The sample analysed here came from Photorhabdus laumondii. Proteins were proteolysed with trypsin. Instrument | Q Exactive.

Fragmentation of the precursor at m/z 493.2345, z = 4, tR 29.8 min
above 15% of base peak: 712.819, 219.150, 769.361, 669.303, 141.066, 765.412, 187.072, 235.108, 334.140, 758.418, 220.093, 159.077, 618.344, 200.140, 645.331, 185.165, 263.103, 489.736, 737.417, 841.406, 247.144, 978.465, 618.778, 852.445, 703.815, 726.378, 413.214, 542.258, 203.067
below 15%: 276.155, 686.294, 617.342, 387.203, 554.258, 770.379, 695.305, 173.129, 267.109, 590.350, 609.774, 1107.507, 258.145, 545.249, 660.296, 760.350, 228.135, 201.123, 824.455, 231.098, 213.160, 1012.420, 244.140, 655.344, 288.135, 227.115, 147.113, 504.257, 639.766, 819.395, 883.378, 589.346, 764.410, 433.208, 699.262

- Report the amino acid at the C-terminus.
  Lysine, written K.

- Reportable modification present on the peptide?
  No, none to report.

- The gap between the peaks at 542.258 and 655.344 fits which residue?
  That is a gap of 113.086, so it matches leucine or isoleucine (L/I) (residue mass 113.084).

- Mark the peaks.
  147.113 -> y1 +K, 276.155 -> y2 +E, 413.214 -> y3 +H, 542.258 -> y4 +E, 655.344 -> y5 +I, 726.378 -> y6 +A, 841.406 -> y7 +D, 978.465 -> y8 +H, 489.736 -> y8++, 1107.507 -> y9 +E, 554.258 -> y9++, 618.778 -> y10++ +E, 669.303 -> y11++ +T, 712.819 -> y12++ +S, 769.361 -> y13++ +L, 187.072 -> b2 +AD, 334.140 -> b3 +F, 433.208 -> b4 +V, 258.145 -> y2-H2O, 545.249 -> y9-H2O++, 609.774 -> y10-H2O++, 660.296 -> y11-H2O++, 703.815 -> y12-H2O++, 760.350 -> y13-H2O++, 159.077 -> a2, 173.129 -> int. LS-CO, 185.165 -> int. VL-CO, 201.123 -> int. LS, 213.160 -> int. VL, 219.150 -> int. FV-CO, 231.098 -> int. TE, 235.108 -> int. DF-CO, 247.144 -> int. FV, 263.103 -> int. DF, 267.109 -> int. EH

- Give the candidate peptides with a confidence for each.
  ADFVLSTEEHDAIEHEK, almost certain, 99%

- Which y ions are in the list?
  y1, y2, y3, y4, y5, y6, y7, y8, y9, y10, y11, y12 and y13.